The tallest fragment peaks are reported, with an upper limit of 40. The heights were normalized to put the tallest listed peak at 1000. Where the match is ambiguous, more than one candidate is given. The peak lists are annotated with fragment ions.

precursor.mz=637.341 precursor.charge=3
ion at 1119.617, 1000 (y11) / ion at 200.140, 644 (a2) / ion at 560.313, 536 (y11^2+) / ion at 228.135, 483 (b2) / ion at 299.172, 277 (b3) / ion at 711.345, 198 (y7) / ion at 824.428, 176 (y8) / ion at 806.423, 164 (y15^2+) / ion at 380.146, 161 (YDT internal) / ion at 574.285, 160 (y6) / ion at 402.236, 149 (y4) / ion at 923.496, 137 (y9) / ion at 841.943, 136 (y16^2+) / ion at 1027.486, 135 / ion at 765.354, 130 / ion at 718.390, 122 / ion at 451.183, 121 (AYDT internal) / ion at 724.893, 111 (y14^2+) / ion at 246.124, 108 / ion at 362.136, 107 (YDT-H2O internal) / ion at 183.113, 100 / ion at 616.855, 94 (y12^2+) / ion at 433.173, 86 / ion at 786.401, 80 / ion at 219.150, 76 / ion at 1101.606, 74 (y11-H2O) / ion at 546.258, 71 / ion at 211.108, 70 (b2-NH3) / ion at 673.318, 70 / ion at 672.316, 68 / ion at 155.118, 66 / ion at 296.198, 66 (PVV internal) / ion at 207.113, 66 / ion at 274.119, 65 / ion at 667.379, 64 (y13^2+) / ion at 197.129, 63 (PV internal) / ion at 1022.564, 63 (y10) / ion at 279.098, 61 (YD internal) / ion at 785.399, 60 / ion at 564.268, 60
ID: NLAYDTLPVVIHGN(deam)GPTK
Probability: 98%
Alternatives: none
Modified residues: deamidation on N14; Molecular formula: C86H136N22O27; Monoisotopic mass: 1908.9945 Da; Intensity explained: 79%; Bond coverage: 12 of 17; Measured neutral mass: 1909.001 Da

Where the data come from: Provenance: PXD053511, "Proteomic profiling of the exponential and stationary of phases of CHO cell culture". Taxonomy: Cricetulus griseus. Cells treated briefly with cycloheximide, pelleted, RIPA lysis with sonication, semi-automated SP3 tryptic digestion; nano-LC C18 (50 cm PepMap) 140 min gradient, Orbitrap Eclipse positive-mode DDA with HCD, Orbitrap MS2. Protein cleavage by trypsin. Spectra were acquired by HCD fragmentation; the instrument was Orbitrap Eclipse.